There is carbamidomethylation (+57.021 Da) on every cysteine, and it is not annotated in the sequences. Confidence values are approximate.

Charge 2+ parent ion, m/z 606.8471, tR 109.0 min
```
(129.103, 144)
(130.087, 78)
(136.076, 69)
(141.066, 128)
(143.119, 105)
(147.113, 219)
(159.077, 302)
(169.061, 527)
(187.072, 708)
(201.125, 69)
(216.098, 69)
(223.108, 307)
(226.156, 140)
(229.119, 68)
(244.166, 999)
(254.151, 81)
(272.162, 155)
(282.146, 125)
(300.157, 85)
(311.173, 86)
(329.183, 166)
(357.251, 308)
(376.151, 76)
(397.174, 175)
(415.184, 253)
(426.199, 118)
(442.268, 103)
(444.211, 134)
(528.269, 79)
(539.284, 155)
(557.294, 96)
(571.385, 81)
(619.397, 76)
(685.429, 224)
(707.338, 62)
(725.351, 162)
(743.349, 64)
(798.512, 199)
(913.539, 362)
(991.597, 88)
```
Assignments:
mz,ion
129.10,y1-H2O
130.09,y1-NH3
147.11,y1
159.08,a2
169.06,b2-H2O
187.07,b2
201.13,int. LD-CO
216.10,int. NT
226.16,y2-H2O
229.12,int. LD
244.17,y2
272.16,a3
282.15,b3-H2O
300.16,b3
311.17,int. LNT-H2O
329.18,int. LNT
357.25,y3
397.17,b4-H2O
415.18,b4
442.27,int. LNTI
444.21,int. DLNT
528.27,b5
571.39,y5
685.43,y6
725.35,b7-H2O
798.51,y7
913.54,y8
Rank 1: (+42.01)-SGLDLNTILPK
Posterior probability: 0.90
Elemental formula: C54H93N13O18
Precursor error: +2.9 ppm
Share of listed intensity explained: 81%
Backbone bonds with an ion: 8 of 10
Protein: Antichymotrypsin-1 (Q03383)
Species: Bombyx mori
Observed mass: 1211.680 Da

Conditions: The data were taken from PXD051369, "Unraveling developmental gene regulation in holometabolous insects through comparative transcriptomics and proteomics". Sample species: Bombyx mori. Recorded for this sample: material: whole animal; time: pupa, day 3 post-pupation; stage: pupa. The digesting enzyme was trypsin. Acquisition: HCD on Orbitrap Exploris 480.